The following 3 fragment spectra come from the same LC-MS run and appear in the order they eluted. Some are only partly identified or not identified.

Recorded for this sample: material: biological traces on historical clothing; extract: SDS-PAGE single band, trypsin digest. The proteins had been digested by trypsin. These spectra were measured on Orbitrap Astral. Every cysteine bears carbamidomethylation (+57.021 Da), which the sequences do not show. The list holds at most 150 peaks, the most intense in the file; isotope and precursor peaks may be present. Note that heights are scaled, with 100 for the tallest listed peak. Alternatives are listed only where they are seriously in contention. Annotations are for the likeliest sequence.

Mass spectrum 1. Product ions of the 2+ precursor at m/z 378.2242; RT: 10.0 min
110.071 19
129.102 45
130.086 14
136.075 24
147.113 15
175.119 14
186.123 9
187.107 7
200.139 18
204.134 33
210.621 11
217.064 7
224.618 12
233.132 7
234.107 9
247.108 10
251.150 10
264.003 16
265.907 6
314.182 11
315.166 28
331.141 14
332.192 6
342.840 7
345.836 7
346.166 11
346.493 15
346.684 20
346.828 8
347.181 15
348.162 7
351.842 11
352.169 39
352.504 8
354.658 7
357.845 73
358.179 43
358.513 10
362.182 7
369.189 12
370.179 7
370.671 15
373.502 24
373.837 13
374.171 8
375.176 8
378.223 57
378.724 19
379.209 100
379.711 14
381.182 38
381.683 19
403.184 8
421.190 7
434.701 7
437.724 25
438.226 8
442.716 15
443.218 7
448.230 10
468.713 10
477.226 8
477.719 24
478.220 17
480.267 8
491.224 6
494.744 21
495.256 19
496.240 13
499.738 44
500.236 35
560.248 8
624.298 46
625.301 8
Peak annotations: none
Assignment: no peptide assigned

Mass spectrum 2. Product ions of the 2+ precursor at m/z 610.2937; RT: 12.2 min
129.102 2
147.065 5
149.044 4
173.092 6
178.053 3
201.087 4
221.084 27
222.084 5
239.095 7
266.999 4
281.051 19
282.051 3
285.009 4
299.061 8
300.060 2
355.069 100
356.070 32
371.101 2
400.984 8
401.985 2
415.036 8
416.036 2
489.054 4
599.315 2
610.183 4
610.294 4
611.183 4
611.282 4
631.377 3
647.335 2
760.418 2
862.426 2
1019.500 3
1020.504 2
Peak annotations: y6 at 631.377 | y7 +E at 760.418 | y10 +DGS at 1019.500 | b2 +AE at 201.087 | y1-H2O at 129.102 | a2 at 173.092 | parent(2+) at 610.294 | y10 13C at 1020.504
Assignment: AEDGSETALQAK
Assignment confidence: highly likely
Modified residues: none
Order not shown by the fragments: A1-E2, D3-S5, T7-K12

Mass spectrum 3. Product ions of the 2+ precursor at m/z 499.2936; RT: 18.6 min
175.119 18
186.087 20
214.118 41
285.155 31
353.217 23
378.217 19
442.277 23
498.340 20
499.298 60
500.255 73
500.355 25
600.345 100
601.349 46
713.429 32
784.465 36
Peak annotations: y1 +R at 175.119 | y4 +GPI at 442.277 | y6 +SA at 600.345 | y7 +I at 713.429 | y8 +A at 784.465 | b2 +VN at 214.118 | b3 +A at 285.155 | NA internal at 186.087 | y6 13C at 601.349
Assignment: VNAISAGPIR
Assignment confidence: highly likely
Modified residues: none
Order not shown by the fragments: V1-N2, S5-A6, G7-I9